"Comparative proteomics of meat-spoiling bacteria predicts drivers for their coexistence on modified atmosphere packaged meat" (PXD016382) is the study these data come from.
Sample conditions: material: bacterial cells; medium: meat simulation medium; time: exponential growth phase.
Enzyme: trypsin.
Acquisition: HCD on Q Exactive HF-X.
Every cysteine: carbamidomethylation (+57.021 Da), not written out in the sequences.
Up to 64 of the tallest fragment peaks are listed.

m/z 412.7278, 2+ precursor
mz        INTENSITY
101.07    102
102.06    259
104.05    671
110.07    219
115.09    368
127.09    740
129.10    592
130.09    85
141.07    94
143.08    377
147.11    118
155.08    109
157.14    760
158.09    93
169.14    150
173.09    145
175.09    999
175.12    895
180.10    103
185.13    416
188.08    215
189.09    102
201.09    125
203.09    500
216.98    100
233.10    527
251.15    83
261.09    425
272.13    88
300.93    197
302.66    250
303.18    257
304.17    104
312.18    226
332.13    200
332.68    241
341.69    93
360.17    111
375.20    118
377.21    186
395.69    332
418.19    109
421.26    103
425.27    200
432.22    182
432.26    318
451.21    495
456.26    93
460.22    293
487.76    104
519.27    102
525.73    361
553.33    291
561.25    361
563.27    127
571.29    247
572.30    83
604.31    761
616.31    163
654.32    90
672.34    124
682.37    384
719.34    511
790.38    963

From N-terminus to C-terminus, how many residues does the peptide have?
Number of residues: 7.

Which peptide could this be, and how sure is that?
1. AAEQIHR, probability 0.95

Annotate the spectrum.
y1 175.12, y2 312.18, y3 425.27, y4 553.33, y5 682.37, y5++ 341.69, y6++ 377.21, b2 143.08, b3 272.13, y1-NH3 158.09, y5-H2O++ 332.68, a2 115.09, immonium Q 101.07, immonium E 102.06, immonium H 110.07